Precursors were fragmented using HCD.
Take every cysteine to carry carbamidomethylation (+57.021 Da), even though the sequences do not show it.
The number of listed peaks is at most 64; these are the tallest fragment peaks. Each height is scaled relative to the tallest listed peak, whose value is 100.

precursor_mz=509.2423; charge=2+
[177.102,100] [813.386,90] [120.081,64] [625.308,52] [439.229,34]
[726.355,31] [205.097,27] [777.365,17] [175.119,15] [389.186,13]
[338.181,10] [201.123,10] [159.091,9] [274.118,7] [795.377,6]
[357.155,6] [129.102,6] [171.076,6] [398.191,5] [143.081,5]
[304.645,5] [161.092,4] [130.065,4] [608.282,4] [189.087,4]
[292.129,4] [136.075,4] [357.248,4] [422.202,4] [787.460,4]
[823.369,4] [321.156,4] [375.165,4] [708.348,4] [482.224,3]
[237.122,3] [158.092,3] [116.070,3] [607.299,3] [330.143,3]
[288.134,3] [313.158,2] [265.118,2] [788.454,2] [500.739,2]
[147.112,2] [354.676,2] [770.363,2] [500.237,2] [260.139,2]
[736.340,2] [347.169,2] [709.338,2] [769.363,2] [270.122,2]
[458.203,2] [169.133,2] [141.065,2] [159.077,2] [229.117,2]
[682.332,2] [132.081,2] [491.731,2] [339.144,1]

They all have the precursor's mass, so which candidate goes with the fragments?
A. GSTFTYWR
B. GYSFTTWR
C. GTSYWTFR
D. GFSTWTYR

Answer: D, GFSTWTYR.

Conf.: confident
Identified fragments: {"Imm-F": 120.081, "Imm-Y": 136.075, "y1-NH3": 158.092, "Imm-W": 159.091, "internal ST-CO": 161.092, "internal ST-H2O": 171.076, "y1": 175.119, "a2": 177.102, "internal ST": 189.087, "b2": 205.097, "internal TY-CO": 237.122, "internal TW-CO": 260.139, "internal TY": 265.118, "internal TW-H2O": 270.122, "b3-H2O": 274.118, "internal TW": 288.134, "b3": 292.129, "y4-NH3^2": 304.645, "y4^2": 313.158, "y2-NH3": 321.156, "y2": 338.181, "y5-H2O^2": 354.676, "b4-H2O": 375.165, "y6-H2O^2": 398.191, "y3-NH3": 422.202, "y3": 439.229, "prec-H2O^2": 500.237, "prec-H2O^2 13C": 500.739, "y4-H2O": 607.299, "y4-NH3": 608.282, "y4": 625.308, "y5-H2O": 708.348, "y5": 726.355, "y6-H2O": 795.377, "y6": 813.386}